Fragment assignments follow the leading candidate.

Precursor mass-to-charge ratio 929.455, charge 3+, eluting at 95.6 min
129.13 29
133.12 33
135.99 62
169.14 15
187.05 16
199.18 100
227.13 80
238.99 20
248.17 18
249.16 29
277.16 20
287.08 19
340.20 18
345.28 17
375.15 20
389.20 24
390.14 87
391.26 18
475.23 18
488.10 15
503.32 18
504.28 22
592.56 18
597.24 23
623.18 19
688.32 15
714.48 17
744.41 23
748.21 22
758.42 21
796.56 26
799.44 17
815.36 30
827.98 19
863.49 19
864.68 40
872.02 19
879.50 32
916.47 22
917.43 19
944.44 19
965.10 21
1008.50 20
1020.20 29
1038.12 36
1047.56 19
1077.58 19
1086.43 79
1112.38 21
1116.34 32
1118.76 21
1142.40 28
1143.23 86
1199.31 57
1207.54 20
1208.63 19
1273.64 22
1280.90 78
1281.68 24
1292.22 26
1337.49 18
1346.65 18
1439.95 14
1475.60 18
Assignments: y1-H2O = 129.13, immonium Y = 135.99, a2 = 199.18, b2 = 227.13, y2 = 248.17, b3 = 390.14, b3 M+1 = 391.26, a4 = 475.23, b4 = 503.32, y5 = 597.24, y6 = 744.41, y7 = 815.36, y16^2+ = 872.02, y8 = 944.44, y18^2+ = 965.10, y20^2+ or b20-H2O^2+ = 1086.43, y10 = 1116.34, y21^2+ = 1142.40, y22^2+ = 1199.31, y23^2+ = 1280.90, y24^2+ = 1337.49, y12 = 1346.65
Best hit: ILYLINQGEHMGATEATEAFFAMTK [0.99]
Modifications: none
Chemical formula: C125H192N30O38S2
Matched intensity: 47%
Residues whose order the peaks leave open: I5-Q7, G8-E9, H10-A13, T14-E15, A16-T17, F21-M23, T24-K25

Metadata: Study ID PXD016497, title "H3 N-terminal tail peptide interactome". The sample analysed here came from Xenopus laevis. The sample: material: egg extract; extract: biotinylated H3.3 N-terminal tail peptide pull-down, streptavidin beads. Enzyme used for proteolysis: trypsin. Recorded with HCD fragmentation (instrument: Orbitrap Fusion). Fragments were measured at unit resolution, so match them within 0.5 m/z.